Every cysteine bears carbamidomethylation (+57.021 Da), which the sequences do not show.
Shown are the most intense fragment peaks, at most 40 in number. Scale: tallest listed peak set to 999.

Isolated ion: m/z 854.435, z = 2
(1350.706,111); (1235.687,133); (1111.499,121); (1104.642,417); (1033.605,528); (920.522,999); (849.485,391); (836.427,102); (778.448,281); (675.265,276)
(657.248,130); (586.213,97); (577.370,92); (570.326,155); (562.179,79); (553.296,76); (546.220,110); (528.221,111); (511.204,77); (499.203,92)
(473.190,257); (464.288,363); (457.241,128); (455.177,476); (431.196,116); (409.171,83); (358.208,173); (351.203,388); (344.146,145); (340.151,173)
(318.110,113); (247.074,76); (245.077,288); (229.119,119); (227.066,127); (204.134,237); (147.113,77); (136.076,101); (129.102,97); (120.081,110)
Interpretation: EDLDMAIAASNILFGK (prob. 99%)
Mods: none
Chemical formula: C75H122N18O25S
Share of listed intensity explained: 81%
Cleavages seen: 13 of 15
Precursor neutral mass: 1706.855 Da
Fragment matches: y1 147.11 | y2 204.13 | y3 351.20 | y4 464.29 | y5 577.37 | y7 778.45 | y8 849.49 | y9 920.52 | y10 1033.61 | y11 1104.64 | y12 1235.69 | y13 1350.71 | b2 245.08 | b4 473.19 | b6 675.27 | y1-H2O 129.10 | b2-H2O 227.07 | b3-H2O 340.15 | b4-H2O 455.18 | b5-H2O 586.21 | internal DL 229.12 | internal DM 247.07 | internal DMA 318.11 | internal DLD 344.15 | internal LDMA 431.20 | imm(F) 120.08

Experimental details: Sample source (organism): Segatella baroniae B14. Experimental condition: strain: B14; material: cells; medium: M2-B. Proteolysis was carried out with trypsin. Fragmentation was carried out by HCD, with Q Exactive HF as the instrument.